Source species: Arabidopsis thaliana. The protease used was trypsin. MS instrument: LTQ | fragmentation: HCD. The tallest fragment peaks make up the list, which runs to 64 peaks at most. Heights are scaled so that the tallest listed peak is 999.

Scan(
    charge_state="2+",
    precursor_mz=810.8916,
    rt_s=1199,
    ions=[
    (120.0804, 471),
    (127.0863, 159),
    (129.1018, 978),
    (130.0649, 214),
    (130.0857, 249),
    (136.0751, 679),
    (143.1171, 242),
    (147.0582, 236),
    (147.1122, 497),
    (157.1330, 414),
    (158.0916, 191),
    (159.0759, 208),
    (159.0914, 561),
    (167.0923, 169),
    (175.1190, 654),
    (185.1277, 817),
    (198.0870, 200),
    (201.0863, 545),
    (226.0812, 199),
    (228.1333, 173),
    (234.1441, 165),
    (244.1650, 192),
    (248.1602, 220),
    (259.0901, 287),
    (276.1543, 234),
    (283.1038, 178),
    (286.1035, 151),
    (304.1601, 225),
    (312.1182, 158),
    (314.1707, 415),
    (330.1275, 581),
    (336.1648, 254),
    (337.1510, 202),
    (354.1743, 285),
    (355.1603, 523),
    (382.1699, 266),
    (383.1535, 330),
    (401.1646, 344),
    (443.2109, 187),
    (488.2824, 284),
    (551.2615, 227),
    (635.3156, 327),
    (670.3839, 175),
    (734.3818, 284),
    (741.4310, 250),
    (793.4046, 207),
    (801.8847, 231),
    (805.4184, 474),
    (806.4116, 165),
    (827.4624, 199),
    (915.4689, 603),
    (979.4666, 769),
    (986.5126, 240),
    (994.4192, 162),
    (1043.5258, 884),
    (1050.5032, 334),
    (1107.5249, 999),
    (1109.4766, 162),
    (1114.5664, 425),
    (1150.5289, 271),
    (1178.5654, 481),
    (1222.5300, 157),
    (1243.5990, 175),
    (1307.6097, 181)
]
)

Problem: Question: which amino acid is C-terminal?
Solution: R = arginine.

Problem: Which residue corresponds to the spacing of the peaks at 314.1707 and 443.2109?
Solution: The gap equals 129.0402 and corresponds to glutamate (E), which has a residue mass of 129.0426.

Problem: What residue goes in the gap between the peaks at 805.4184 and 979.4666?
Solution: The spacing comes out at 174.0482. That corresponds to cysteine (C) with propionamide, residue mass 174.0463.

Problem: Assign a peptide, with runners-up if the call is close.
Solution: {"IAEEAGAC[Propionamide]AVM[Oxidation]ALER": "good"}

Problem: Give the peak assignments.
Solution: 175.1190 = y1 | 304.1601 = y2 | 488.2824 = y4 | 635.3156 = y5 | 734.3818 = y6 | 805.4184 = y7 | 979.4666 = y8 | 1050.5032 = y9 | 1107.5249 = y10 | 1178.5654 = y11 | 1307.6097 = y12 | 185.1277 = b2 | 314.1707 = b3 | 443.2109 = b4 | 158.0916 = y1-17 | 670.3839 = y6-64 | 915.4689 = y8-64 | 1043.5258 = y10-64 | 1114.5664 = y11-64 | 1243.5990 = y12-64 | 157.1330 = a2 | 801.8847 = p-18(2+) | 312.1182 = int. AEE-18 | 330.1275 = int. AEE | 401.1646 = int. AEEA

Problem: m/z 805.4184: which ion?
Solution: The ion observed at m/z 805.4184 is y7. It represents the last 7 residues (AVMALER), charge 1+.

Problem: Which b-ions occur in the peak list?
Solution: b2, b3 and b4.

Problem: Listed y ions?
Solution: y1, y2, y4, y5, y6, y7, y8, y9, y10, y11 and y12.

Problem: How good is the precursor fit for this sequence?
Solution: By calculation the m/z is 810.8896, which means an error of +2.4 ppm.